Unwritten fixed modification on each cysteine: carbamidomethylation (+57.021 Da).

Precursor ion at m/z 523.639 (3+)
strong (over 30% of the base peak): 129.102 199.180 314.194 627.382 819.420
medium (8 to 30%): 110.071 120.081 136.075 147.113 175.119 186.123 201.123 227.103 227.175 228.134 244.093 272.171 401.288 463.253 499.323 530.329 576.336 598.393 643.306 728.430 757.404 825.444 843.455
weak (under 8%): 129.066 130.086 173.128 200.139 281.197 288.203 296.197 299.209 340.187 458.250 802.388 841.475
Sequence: GKITVVQDTPEILR (99%)
Formula: C69H121N19O22
Theoretical neutral mass: 1567.8934 Da
Intensity explained: 69%
Backbone bonds with an ion: 11 of 13
Residues whose order the peaks leave open: G1-K2, T4-V5
Peaks accounted for:
| m/z | ion |
|---|---|
| 627.382 | y(5) |
| 199.180 | IL-CO internal |
| 314.194 | y(5)²⁺ |
| 843.455 | y(7) |
| 175.119 | y(1) |
| 530.329 | y(4) |
| 499.323 | b(5) |
| 401.288 | y(3) |
| 186.123 | b(2) |
| 244.093 | QD internal |
| 728.430 | y(6) |
| 227.175 | IL internal |
| 598.393 | b(6) |
| 228.134 | VQ internal |
| 227.103 | PE internal |
| 825.444 | y(7)-H2O |
| 463.253 | b(9)-NH3²⁺ |
| 201.123 | TV internal |
| 841.475 | b(8) |
| 200.139 | VQ-CO internal |
| 173.128 | TV-CO internal |
| 340.187 | PEI internal |
| 288.203 | y(2) |
| 299.209 | b(3) |
| 281.197 | b(3)-H2O |

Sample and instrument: Material from Mus musculus was analysed. The digestion used trypsin. Acquired on Q Exactive HF with HCD.